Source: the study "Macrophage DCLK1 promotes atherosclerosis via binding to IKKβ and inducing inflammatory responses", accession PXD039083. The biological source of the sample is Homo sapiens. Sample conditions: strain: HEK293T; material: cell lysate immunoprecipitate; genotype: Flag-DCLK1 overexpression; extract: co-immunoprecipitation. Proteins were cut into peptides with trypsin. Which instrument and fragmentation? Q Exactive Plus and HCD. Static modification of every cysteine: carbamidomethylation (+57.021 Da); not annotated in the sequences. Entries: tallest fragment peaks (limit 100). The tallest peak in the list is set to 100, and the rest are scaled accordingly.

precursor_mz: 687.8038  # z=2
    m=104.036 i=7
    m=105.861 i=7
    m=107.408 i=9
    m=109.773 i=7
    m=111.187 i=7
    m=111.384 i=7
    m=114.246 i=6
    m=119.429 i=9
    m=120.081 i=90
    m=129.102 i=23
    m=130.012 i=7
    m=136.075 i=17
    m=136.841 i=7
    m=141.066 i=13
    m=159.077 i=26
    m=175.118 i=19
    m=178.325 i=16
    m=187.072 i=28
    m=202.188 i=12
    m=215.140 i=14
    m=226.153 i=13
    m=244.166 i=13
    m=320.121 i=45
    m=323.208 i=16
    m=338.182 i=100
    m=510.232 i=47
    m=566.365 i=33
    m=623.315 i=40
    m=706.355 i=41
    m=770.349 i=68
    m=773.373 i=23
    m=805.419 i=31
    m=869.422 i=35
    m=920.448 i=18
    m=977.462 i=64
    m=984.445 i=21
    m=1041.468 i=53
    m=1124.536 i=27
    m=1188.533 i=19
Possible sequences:
* GEFGDVM(+15.99)LGDYR (0.99)
Molecular formula: C59H87N15O21S; Theoretical neutral mass: 1373.5922 Da; Error: +0.6 ppm; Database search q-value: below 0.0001; Source protein: Tyrosine-protein kinase CSK (CSK, P41240); Taxon: Homo sapiens
Matched peaks:
338.182: y2
120.081: F immonium
770.349: y6
1041.468: y9
510.232: y4
320.121: internal-FGD
706.355: y6-CH4SO
623.315: y5
869.422: y7
805.419: y7-CH4SO
187.072: b2
1124.536: y10-CH4SO
159.077: a2
984.445: y8
1188.533: y10
175.118: y1
920.448: y8-CH4SO
136.075: Y immonium